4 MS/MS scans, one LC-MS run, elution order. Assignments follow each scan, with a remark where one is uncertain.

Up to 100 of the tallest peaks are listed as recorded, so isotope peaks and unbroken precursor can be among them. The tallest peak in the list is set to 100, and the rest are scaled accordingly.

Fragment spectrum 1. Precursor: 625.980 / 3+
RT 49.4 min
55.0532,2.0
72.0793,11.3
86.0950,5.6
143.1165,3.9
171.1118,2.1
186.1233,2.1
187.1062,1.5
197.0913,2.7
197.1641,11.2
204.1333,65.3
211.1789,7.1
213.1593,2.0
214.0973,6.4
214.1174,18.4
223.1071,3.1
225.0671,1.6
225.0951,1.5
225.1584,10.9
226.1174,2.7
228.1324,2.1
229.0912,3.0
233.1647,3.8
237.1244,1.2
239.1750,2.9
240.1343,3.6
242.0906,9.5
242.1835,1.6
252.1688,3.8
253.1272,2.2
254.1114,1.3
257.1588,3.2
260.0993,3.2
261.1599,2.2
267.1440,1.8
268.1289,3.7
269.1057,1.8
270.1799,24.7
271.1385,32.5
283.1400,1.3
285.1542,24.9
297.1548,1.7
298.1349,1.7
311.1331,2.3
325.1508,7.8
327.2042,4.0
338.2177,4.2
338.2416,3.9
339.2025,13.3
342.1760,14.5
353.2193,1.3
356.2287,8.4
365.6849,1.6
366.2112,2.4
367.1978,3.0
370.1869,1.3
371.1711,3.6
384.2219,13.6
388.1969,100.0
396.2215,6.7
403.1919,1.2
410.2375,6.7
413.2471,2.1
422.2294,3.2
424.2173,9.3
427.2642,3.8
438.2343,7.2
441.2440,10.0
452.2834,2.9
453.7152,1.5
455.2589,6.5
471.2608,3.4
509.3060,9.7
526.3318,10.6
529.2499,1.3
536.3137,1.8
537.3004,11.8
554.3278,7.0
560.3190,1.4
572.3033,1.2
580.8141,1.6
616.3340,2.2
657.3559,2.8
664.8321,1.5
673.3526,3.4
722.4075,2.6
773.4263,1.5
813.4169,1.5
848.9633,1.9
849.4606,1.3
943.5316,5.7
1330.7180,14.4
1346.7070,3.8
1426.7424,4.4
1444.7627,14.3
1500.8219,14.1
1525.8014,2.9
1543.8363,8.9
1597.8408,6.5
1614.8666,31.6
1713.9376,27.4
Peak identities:
y(2)	187.1062
y(5) 2+	311.1331
y(7) 2+	403.1919
y(8) 2+	453.7152
y(11) 2+	616.3340
b(2)	261.1599
a(2)	233.1647
Imm-V	72.0793
Imm-L/I	86.0950
Possible identities:
1. FLSHC[+57.0215]LLVTLAC[+57.0215]HHPA | 35%

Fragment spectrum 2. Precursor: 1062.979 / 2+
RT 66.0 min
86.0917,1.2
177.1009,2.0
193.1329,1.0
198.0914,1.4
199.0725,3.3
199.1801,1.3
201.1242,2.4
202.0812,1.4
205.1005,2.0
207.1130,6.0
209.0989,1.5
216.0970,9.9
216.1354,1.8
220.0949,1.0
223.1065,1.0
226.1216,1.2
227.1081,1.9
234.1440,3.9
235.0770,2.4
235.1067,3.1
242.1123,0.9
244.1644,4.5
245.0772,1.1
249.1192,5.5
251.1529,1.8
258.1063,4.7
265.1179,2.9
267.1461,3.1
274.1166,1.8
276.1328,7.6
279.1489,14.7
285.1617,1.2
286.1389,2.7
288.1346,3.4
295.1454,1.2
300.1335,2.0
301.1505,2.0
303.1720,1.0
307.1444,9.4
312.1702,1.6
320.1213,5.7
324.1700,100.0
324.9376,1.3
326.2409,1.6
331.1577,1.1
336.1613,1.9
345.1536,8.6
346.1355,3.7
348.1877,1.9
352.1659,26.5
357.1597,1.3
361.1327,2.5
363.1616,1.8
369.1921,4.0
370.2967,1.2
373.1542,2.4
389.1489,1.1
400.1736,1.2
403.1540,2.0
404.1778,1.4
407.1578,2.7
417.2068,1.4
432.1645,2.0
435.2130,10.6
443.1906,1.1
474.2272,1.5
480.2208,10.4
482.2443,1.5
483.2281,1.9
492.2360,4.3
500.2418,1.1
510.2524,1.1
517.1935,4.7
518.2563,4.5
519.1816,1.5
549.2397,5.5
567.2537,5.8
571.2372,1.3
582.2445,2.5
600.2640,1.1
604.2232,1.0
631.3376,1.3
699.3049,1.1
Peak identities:
y(2)	234.1440
y(3)	348.1877
y(4)	435.2130
y(5)	582.2445
b(1)	205.1005
b(2)	352.1659
b(3)	480.2208
b(4)	567.2537
y(2)-H2O	216.1354
y(3)-NH3	331.1577
y(4)-H2O	417.2068
y(5)-CH4SO	518.2563
y(6)-CH4SO	631.3376
b(4)-H2O	549.2397
a(1)	177.1009
a(2)	324.1700
int LS	201.1242
int SN	202.0812
int SF-CO	207.1130
int QS	216.0970
int SF	235.1067
int ADA	258.1063
int FQ	276.1328
int GDL	286.1389
int FGD	320.1213
int SSAD	361.1327
int SFGD	407.1578
Possible identities:
1. [+57.0215]-FFQSFGDLSSADAIM[+15.9949]SNSK | 40%

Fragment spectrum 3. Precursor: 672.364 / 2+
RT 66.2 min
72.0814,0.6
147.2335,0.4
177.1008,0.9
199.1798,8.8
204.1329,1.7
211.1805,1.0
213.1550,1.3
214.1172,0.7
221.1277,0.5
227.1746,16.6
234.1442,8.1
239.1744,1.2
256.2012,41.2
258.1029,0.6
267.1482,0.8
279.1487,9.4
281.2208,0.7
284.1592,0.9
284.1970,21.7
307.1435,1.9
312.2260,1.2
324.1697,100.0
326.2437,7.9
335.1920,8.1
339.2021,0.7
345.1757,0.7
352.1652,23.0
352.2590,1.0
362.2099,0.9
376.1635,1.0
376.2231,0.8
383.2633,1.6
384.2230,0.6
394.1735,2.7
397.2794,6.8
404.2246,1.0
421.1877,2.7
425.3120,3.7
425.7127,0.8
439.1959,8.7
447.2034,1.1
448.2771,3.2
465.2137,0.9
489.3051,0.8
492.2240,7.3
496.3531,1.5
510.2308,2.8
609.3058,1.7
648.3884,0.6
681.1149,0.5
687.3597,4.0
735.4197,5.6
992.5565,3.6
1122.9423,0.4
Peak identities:
y(2)	234.1442
y(3)	335.1920
y(4)	448.2771
y(6)	648.3884
y(7)	735.4197
y(10)	992.5565
b(2)	352.1652
b(3)	439.1959
b(4)	510.2308
b(5)	609.3058
b(3)-H2O	421.1877
b(4)-H2O	492.2240
a(1)	177.1008
a(2)	324.1697
int SAVS	345.1757
Imm-V	72.0814
Possible identities:
1. [+57.0215]-FFSAVSTVLTSK | 75%

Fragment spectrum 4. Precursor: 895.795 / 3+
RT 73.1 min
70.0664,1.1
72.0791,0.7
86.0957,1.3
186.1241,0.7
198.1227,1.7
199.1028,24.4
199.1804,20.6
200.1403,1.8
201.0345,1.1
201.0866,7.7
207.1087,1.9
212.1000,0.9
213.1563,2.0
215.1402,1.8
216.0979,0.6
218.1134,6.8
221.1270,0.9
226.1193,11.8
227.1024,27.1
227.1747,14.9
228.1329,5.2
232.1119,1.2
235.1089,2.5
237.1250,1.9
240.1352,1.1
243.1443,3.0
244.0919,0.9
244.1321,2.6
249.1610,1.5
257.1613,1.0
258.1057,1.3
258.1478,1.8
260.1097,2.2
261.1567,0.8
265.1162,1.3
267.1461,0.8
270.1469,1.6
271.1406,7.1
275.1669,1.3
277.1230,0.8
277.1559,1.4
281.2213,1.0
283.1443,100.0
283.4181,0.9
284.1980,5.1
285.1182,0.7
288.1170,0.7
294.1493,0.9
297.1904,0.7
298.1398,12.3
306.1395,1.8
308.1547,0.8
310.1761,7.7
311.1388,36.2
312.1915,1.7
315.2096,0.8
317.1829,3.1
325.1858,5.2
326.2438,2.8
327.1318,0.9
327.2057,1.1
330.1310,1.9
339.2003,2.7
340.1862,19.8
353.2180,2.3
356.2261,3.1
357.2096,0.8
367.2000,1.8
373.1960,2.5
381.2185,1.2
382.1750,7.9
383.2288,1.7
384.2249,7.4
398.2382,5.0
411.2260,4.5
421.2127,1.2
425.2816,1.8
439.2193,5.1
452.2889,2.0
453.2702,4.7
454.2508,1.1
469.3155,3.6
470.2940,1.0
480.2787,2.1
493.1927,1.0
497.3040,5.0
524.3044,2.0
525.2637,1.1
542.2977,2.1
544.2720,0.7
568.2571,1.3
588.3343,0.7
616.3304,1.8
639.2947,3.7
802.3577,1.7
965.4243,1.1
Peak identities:
y(2)	218.1134
y(3)	317.1829
y(5)	542.2977
b(2)	227.1747
b(3)	284.1980
b(4)	398.2382
b(5)	497.3040
y(2)-NH3	201.0866
y(5)-NH3	525.2637
b(4)-NH3	381.2185
b(5)-NH3	480.2787
a(2)	199.1804
a(5)	469.3155
Imm-P	70.0664
Imm-V	72.0791
Imm-L/I	86.0957
Possible identities:
1. LLGNVLVC[+57.0215]VLAHHFGHDFNPQVQA | 90%
Theoretical neutral mass: 2684.3646 Da
Explained intensity: 18%

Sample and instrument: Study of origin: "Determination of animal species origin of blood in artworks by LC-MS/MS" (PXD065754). Experimental condition: extract: tryptic peptide digest. Digested with trypsin. MS instrument: timsTOF HT.